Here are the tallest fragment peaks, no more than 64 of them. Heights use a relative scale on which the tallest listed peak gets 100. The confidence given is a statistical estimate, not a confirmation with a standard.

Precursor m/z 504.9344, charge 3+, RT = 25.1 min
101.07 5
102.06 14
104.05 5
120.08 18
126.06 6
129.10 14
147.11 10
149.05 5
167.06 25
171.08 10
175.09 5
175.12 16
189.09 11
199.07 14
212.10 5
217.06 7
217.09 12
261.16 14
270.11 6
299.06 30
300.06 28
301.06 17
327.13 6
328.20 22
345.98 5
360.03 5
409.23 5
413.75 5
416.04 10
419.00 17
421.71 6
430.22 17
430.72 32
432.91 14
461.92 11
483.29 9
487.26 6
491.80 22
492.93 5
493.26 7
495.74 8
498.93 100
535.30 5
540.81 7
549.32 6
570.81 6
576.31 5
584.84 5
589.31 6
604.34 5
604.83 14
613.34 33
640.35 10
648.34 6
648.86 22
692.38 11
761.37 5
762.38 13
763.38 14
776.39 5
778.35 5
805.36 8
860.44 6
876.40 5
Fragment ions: a1+ at 102.06; y1+ at 175.12; a2+ at 189.09; b2-H2O+ at 199.07; b2+ at 217.09; b3-H2O+ at 270.11; b4-H2O+ at 327.13; y11+++ at 409.23; y12+++ at 432.91; y13+++ at 461.92; y8-NH3++ at 483.29; y8++ at 491.80; parent-H2O+++ at 498.93; y9-NH3++ at 540.81; y9++ at 549.32; y10-NH3++ at 576.31; y10++ at 584.84; y11-H2O++ at 604.34; y11-NH3++ at 604.83; y11++ at 613.34; y12-NH3++ at 640.35; y12++ at 648.86; y13++ at 692.38
Plausible peptides:
  ESAGADTRPTVRPR (99%)
PTMs: none
Elemental formula: C61H105N23O22
Intensity explained: 45%
Backbone bonds with an ion: 7 of 13
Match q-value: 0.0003
Measured neutral mass: 1511.781 Da

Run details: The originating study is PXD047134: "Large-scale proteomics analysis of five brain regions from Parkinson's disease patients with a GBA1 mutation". Taxonomy: Homo sapiens. Experimental condition: material: brain tissue; clinical group: idiopathic Parkinson's disease. Peptides were generated by digestion with trypsin. Spectra were acquired by HCD fragmentation; the instrument was Q Exactive HF.